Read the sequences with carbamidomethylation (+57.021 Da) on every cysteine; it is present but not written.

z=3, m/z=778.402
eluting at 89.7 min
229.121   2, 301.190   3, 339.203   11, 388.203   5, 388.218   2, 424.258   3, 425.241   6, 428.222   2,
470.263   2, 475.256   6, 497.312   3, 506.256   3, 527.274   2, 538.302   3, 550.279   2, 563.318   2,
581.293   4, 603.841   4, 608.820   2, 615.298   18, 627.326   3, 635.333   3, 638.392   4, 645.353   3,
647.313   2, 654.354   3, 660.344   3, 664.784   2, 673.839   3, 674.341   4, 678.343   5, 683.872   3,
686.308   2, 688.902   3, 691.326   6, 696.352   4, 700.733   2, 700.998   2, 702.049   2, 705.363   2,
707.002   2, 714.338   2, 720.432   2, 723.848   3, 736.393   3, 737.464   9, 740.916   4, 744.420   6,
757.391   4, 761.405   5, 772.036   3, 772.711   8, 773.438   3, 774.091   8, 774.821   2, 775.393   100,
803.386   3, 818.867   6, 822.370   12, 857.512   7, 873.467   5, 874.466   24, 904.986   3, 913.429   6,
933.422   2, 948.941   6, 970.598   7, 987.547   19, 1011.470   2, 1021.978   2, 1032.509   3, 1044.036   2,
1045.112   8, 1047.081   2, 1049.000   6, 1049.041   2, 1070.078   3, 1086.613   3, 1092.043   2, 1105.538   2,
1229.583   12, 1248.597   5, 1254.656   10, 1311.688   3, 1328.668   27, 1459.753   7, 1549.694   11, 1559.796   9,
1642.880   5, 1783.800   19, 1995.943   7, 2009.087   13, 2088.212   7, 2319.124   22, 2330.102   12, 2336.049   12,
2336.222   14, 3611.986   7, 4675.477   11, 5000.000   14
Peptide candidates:
  FVLDSEMPLQSVLVPTAETTR (confidence 0.90)
Calculated monoisotopic mass: 2332.1984 Da | Bonds covered: 11 of 20 | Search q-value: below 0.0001 | Observed mass: 2332.184 Da | Order not fixed by the main ion series: F1-V2, L3-D4, S5-E6, P8-L9, Q10-S11, T16-A17, E18-R21
Annotated peaks: y7 (775.39), b12-H2O (1328.67), y8 (874.47), y9 (987.55), b11-H2O (1229.58), b7 (822.37), internal PLQ (339.20), b13 (1459.75), b6 (691.33), b4 (475.26), y7++ (388.20), y15 (1642.88), y6 (678.34), y7-H2O (757.39), internal PLQSVL (638.39), b9 (1032.51), y10 (1086.61), y4 (506.26), y19++ (1044.04)

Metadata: Taxon: Adineta vaga. Conditions of this sample: material: whole animal soluble protein extract. The protease here was trypsin. Instrument for these spectra: timsTOF Pro.